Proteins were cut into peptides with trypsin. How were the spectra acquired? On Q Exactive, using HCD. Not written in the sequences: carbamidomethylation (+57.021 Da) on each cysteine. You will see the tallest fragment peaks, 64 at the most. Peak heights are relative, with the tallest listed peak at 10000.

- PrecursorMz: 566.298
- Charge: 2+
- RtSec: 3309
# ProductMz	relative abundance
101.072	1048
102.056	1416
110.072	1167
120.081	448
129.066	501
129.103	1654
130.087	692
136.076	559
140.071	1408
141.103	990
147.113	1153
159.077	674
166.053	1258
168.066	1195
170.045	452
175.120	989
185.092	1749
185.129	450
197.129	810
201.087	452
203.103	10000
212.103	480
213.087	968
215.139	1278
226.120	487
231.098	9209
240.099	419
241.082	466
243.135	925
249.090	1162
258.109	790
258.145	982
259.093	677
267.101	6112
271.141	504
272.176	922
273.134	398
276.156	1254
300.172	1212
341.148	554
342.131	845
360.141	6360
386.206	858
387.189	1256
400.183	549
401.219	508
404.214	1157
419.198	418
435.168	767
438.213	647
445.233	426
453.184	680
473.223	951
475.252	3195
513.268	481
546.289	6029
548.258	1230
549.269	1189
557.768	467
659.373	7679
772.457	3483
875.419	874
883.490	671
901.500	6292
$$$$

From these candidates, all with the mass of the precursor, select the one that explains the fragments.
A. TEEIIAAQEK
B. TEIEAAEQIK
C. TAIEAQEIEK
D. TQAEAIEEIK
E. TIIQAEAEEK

Answer: A

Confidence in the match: very high
Marked peaks:
147.113  y1
276.156  y2
404.214  y3
475.252  y4
546.289  y5
659.373  y6
772.457  y7
901.500  y8
231.098  b2
360.141  b3
473.223  b4
129.103  y1-H2O
130.087  y1-NH3
258.145  y2-H2O
386.206  y3-H2O
387.189  y3-NH3
883.490  y8-H2O
213.087  b2-H2O
342.131  b3-H2O
203.103  a2
445.233  a4
185.129  int IA
215.139  int EI-CO
240.099  int QE-H2O
241.082  int EE-H2O
243.135  int EI
258.109  int QE
259.093  int EE
271.141  int AAQ
400.183  int AAQE
101.072  imm. Q
102.056  imm. E